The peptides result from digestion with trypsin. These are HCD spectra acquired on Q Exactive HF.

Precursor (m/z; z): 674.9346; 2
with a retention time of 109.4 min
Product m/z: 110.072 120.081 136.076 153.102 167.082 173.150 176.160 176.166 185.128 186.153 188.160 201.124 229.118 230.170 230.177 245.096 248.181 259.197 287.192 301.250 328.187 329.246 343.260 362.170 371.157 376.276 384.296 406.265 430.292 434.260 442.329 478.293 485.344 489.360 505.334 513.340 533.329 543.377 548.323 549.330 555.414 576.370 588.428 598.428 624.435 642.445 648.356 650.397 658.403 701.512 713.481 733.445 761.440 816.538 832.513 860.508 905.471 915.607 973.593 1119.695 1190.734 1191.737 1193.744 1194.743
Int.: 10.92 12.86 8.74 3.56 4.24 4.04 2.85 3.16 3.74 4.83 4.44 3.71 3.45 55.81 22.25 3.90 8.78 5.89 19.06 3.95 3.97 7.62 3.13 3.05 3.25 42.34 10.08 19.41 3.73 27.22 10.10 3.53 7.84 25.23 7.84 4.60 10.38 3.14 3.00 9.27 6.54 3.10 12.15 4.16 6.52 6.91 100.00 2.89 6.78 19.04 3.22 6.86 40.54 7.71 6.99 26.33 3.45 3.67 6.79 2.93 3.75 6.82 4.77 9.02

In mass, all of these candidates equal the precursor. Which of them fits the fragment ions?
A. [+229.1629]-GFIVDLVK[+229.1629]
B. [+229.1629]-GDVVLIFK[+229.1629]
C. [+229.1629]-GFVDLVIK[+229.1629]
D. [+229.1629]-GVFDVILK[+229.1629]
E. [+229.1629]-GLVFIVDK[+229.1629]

Option C, [+229.1629]-GFVDLVIK[+229.1629]. Matched ions (b and y): 7 for A, 3 for B, 13 for C, 9 for D and 3 for E.

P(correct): 99%
Labelled peaks: 376.28 = y1 | 489.36 = y2 | 588.43 = y3 | 701.51 = y4 | 816.54 = y5 | 915.61 = y6 | 287.19 = b1 | 434.26 = b2 | 533.33 = b3 | 648.36 = b4 | 761.44 = b5 | 860.51 = b6 | 973.59 = b7 | 259.20 = a1 | 406.27 = a2 | 505.33 = a3 | 733.45 = a5 | 832.51 = a6 | 201.12 = DL-CO internal | 229.12 = DL internal | 328.19 = VDL internal | 362.17 = FVD internal | 120.08 = immonium F | 230.17 = tag ion